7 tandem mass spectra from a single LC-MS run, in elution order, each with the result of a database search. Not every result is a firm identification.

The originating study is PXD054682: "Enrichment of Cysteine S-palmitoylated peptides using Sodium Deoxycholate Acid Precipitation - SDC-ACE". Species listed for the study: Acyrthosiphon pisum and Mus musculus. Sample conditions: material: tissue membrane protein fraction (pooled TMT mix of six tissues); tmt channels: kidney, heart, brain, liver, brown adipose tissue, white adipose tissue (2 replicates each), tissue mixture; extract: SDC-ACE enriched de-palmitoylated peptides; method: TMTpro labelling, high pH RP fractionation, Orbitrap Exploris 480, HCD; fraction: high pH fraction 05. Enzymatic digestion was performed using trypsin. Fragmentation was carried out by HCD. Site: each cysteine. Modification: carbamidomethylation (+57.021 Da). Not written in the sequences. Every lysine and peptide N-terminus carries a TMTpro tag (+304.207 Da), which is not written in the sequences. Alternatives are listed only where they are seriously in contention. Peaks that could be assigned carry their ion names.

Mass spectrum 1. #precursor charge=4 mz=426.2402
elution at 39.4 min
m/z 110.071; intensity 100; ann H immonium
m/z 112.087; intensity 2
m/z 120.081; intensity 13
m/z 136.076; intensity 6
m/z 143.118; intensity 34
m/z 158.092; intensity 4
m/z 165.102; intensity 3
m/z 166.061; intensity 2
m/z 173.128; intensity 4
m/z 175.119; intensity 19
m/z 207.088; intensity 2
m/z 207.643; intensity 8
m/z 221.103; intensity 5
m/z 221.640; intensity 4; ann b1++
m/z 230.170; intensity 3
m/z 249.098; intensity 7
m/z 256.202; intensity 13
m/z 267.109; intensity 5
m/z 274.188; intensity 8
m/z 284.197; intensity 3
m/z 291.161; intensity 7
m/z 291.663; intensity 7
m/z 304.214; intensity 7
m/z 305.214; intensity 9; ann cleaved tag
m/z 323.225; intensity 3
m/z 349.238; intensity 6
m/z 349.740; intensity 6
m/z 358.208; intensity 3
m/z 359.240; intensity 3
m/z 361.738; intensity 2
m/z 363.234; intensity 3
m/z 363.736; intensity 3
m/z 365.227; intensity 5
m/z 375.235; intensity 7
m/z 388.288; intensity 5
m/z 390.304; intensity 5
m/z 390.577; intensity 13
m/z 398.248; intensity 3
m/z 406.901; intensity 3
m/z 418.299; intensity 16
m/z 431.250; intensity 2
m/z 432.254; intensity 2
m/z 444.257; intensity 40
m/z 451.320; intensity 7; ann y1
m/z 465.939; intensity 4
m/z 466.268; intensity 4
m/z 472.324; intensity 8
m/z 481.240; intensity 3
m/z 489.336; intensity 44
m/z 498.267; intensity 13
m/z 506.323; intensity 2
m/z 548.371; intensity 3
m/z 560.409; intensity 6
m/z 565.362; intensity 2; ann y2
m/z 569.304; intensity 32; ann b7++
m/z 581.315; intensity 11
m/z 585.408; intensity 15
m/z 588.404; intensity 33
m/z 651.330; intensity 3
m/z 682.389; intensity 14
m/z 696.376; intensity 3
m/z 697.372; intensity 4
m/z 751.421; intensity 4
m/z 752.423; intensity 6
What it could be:
1. HGICVHENK, 0.45

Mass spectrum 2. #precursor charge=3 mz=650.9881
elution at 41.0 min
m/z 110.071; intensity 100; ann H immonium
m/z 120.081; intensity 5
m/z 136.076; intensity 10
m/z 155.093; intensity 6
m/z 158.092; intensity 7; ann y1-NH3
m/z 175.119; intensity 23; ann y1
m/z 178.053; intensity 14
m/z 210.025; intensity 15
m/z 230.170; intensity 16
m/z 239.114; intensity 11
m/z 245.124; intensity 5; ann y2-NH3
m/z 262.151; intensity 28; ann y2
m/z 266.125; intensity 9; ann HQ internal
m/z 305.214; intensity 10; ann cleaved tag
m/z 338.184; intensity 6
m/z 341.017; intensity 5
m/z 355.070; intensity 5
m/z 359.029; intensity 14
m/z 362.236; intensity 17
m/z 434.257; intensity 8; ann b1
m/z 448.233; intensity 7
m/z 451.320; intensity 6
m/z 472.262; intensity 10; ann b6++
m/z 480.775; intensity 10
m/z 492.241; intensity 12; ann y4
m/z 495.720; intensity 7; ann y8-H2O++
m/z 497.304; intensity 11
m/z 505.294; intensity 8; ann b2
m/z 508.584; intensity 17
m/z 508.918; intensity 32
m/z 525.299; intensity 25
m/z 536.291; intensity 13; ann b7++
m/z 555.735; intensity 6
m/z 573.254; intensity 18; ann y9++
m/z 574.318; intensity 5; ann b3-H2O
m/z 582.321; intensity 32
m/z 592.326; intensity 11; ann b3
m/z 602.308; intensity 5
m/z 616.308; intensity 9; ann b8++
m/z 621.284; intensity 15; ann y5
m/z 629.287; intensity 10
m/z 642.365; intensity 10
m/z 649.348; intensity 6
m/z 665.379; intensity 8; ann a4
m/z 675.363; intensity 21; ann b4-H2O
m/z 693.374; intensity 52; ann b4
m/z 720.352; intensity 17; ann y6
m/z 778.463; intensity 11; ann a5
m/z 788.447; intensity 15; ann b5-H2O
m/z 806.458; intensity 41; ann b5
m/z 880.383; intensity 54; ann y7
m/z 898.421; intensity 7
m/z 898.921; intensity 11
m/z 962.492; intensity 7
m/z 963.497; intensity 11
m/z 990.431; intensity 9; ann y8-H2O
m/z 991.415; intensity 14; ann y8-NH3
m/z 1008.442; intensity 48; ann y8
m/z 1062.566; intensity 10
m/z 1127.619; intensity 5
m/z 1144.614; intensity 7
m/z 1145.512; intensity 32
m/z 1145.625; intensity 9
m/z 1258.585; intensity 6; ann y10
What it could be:
1. EASTIHQCVETESR, 0.99

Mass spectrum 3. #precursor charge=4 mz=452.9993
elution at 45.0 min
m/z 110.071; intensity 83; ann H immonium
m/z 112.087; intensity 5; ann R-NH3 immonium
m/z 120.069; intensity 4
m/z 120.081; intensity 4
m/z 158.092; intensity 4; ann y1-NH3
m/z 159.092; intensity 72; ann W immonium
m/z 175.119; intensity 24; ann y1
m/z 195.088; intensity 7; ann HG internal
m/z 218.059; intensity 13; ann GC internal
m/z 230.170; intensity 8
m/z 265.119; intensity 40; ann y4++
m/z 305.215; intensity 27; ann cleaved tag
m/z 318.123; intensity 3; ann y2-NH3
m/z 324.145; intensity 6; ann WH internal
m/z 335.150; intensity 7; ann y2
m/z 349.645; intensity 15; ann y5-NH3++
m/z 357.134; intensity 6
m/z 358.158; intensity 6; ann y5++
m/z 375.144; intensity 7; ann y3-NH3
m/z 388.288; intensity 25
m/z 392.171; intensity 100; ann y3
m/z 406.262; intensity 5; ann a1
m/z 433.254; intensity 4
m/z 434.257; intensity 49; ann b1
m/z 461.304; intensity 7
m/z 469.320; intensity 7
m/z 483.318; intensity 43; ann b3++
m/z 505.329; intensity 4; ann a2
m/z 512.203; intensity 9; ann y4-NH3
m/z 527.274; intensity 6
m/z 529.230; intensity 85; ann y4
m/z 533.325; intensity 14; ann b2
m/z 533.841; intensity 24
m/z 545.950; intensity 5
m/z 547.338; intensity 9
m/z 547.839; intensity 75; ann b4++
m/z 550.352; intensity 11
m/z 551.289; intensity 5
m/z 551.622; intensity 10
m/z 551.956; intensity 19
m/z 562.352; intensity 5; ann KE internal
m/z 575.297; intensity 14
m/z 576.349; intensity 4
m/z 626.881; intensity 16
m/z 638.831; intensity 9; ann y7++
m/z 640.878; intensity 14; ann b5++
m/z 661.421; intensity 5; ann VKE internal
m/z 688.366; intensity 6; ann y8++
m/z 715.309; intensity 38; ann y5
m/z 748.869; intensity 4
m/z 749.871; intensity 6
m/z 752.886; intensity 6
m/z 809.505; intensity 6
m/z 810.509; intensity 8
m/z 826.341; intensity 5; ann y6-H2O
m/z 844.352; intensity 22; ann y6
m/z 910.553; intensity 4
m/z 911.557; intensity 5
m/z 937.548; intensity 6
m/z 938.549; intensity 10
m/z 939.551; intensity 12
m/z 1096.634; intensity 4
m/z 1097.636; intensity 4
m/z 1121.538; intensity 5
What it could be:
1. EVKEWHGCR, 0.99

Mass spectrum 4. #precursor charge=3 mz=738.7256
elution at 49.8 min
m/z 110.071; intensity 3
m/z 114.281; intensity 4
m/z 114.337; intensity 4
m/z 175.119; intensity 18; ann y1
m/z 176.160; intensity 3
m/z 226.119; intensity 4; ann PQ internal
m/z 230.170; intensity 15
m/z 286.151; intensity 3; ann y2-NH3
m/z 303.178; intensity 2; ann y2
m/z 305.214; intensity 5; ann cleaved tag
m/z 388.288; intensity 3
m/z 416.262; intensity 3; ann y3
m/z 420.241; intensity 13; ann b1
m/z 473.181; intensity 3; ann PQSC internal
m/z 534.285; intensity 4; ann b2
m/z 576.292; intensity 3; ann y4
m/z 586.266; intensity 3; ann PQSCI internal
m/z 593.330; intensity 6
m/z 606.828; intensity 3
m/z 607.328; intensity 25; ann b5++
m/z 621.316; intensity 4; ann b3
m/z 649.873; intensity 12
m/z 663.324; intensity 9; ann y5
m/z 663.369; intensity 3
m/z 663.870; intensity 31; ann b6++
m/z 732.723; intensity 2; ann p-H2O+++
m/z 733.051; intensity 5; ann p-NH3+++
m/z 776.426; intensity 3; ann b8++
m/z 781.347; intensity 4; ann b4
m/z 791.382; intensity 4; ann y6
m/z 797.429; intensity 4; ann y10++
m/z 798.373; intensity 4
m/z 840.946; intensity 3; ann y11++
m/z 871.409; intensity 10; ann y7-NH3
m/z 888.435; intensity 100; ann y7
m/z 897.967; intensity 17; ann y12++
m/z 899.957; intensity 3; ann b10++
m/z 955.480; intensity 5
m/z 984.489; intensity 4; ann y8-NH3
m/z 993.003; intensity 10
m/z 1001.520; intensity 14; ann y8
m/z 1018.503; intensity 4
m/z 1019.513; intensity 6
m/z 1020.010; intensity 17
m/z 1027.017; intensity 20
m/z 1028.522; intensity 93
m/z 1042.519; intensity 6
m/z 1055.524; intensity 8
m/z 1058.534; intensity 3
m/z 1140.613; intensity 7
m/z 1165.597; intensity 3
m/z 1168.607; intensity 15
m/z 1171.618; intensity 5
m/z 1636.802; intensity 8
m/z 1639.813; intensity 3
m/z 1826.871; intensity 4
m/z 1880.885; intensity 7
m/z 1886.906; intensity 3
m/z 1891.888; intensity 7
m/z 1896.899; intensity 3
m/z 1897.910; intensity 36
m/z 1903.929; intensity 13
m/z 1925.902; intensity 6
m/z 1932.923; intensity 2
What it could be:
1. DNSCKIPQSCIQR, 0.99

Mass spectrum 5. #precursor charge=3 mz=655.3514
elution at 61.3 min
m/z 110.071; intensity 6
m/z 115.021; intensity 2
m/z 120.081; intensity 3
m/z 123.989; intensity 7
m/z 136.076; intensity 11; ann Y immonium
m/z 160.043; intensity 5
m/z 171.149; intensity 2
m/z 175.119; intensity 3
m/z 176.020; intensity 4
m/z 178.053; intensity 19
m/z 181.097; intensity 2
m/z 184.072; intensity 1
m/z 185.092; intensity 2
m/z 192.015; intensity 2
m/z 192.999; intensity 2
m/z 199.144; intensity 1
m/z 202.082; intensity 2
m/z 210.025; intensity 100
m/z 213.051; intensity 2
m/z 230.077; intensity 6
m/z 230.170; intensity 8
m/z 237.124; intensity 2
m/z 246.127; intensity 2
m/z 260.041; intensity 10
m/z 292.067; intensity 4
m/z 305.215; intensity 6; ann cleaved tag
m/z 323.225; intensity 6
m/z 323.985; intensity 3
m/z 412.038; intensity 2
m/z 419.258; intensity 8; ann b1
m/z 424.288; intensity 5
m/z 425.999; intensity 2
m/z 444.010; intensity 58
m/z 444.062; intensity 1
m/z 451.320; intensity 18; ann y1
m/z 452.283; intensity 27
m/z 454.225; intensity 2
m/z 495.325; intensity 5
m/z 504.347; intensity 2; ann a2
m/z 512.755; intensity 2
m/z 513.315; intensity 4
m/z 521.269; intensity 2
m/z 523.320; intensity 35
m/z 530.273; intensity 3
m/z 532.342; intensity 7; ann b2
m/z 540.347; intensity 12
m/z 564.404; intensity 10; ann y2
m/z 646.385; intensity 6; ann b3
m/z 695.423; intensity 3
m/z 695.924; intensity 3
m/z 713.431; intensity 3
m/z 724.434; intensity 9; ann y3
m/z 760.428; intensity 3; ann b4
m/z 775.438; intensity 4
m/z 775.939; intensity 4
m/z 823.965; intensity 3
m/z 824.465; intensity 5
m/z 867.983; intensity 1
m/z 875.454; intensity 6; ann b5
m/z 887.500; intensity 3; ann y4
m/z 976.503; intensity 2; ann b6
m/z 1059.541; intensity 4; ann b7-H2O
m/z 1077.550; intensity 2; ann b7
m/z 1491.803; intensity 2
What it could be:
1. NINNDTTYCIK, 0.99

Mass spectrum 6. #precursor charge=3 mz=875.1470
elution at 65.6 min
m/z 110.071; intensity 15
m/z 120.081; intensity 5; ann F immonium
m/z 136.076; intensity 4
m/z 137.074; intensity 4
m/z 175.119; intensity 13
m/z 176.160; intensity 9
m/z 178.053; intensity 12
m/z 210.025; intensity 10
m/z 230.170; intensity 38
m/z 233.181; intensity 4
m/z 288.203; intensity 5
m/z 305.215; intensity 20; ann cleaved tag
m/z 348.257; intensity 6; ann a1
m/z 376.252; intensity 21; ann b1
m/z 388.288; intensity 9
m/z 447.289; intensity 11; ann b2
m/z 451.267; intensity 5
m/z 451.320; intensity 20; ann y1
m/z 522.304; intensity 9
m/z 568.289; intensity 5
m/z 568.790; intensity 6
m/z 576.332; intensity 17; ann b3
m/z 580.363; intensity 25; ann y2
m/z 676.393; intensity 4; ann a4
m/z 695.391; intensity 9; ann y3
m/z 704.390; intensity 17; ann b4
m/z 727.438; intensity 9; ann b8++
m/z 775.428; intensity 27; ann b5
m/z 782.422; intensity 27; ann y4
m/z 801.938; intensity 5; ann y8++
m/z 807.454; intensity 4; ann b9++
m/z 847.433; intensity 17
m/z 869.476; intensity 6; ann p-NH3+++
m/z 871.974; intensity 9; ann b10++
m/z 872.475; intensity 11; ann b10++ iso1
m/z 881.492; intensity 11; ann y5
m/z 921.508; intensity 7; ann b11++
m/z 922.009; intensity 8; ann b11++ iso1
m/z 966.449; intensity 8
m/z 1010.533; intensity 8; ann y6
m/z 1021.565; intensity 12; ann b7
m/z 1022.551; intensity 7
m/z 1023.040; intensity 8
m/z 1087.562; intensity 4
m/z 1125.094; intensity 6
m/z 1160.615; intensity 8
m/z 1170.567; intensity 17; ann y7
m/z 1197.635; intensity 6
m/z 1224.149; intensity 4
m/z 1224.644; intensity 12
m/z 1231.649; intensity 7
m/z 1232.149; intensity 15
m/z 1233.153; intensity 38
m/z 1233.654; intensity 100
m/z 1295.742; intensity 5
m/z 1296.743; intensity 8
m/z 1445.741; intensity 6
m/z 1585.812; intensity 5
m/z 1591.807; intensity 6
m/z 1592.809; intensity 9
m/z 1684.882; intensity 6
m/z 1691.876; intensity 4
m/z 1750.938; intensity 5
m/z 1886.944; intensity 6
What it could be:
1. AAEQAVFKCEVSDEK, 0.99

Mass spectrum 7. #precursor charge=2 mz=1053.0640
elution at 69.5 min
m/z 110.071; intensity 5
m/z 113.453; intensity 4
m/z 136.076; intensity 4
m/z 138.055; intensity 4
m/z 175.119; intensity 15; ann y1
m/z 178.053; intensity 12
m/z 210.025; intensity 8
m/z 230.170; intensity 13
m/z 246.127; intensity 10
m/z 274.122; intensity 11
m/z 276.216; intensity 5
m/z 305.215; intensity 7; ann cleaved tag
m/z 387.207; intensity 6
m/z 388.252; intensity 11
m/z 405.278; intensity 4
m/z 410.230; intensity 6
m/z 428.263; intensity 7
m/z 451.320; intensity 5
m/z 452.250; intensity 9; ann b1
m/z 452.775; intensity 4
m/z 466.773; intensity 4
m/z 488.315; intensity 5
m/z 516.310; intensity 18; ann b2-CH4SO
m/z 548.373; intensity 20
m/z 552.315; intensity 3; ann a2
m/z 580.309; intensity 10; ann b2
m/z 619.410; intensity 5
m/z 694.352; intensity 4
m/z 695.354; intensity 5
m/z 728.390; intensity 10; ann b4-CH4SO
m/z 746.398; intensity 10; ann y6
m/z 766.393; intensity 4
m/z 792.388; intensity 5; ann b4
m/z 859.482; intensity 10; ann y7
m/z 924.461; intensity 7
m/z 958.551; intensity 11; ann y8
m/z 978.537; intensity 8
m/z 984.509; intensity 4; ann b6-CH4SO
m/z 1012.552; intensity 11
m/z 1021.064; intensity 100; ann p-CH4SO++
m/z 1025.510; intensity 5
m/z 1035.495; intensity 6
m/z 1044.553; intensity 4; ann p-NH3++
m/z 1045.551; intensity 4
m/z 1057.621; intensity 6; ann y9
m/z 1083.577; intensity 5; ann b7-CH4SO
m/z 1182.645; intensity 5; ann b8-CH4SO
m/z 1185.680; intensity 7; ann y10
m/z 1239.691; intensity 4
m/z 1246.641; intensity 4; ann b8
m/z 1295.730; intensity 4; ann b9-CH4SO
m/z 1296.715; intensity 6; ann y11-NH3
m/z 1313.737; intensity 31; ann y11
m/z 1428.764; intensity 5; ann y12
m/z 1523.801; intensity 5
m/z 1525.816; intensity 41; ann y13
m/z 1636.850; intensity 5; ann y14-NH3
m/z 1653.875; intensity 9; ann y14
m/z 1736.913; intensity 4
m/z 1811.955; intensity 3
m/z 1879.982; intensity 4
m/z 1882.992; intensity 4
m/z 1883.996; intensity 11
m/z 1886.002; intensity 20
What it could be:
1. M[+15.9949]QPDQQVVINCAIIR, 0.99